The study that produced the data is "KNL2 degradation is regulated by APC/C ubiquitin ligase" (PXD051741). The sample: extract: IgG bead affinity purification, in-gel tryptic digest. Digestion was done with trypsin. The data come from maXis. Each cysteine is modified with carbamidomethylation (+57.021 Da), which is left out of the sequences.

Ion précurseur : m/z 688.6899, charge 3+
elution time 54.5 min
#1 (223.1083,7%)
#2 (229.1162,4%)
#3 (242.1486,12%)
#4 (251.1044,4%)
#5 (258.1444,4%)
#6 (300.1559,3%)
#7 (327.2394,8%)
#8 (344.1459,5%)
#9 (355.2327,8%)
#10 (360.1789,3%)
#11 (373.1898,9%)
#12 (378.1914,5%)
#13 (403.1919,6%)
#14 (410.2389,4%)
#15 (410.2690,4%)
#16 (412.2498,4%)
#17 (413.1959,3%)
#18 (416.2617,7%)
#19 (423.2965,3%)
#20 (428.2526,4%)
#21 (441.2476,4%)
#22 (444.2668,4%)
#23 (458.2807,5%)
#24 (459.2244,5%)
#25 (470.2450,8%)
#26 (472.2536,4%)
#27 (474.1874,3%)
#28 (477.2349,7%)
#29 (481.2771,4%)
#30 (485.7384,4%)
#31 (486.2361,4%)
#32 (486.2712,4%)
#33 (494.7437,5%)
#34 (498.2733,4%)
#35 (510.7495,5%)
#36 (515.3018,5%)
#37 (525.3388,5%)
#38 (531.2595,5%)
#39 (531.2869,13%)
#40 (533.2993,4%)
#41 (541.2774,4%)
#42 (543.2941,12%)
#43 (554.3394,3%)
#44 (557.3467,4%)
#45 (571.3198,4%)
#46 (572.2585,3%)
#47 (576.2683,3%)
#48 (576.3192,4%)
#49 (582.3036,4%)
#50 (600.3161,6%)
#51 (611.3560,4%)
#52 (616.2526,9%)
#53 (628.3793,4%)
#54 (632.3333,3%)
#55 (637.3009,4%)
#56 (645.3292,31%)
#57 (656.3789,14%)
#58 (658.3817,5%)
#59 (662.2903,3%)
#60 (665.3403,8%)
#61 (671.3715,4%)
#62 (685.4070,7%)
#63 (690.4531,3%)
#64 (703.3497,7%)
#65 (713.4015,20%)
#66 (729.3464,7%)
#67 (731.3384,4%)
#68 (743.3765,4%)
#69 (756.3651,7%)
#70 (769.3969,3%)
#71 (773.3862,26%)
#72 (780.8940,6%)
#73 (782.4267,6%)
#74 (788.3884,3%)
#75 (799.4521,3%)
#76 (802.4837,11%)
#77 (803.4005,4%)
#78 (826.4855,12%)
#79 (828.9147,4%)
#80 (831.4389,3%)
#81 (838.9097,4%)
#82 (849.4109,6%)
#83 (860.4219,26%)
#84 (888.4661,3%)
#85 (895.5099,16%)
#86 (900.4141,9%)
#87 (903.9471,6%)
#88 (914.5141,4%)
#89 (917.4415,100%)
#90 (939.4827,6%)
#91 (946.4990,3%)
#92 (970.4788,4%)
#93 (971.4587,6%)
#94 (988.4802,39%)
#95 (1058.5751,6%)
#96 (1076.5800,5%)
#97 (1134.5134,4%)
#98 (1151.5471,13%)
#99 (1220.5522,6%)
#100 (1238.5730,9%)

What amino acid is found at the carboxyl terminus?
Arginine (R).

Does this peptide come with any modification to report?
No, none.

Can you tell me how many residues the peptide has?
20 residues long.

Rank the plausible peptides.
IGAIMGLGISYAGSQNDQIR
ID confidence: confident, 99%
Could also be: -

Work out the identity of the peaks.
223.11: SY-CO internal; 242.15: b3; 251.10: SY internal; 258.14: GIS internal; 327.24: a4; 355.23: b4; 373.19: GAIM internal; 378.19: y6-H2O^2; 416.26: y3; 458.28: a5; 459.22: y8^2; 485.74: y9-H2O^2; 486.24: y9-NH3^2; 486.27: b5; 494.74: y9^2; 515.30: a6; 531.29: y4; 543.29: b6; 576.27: y10^2; 628.38: a7; 645.33: y5; 656.38: b7; 685.41: a8; 713.40: b8; 756.37: y6-NH3; 773.39: y6; 780.89: y15-H2O^2; 826.49: b9; 860.42: y7; 895.51: b10-H2O; 900.41: y8-NH3; 917.44: y8; 970.48: y9-H2O; 971.46: y9-NH3; 988.48: y9; 1058.58: b11-H2O; 1076.58: b11; 1134.51: y10-NH3; 1151.55: y10; 1220.55: y11-H2O; 1238.57: y11

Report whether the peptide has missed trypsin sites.
No missed cleavages.

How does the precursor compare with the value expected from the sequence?
The calculated m/z equals 688.6896; accordingly, the error equals +0.4 ppm.

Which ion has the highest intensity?
m/z 917.4415 is labelled y8, which refers to the last 8 residues (GSQNDQIR), charge 1+.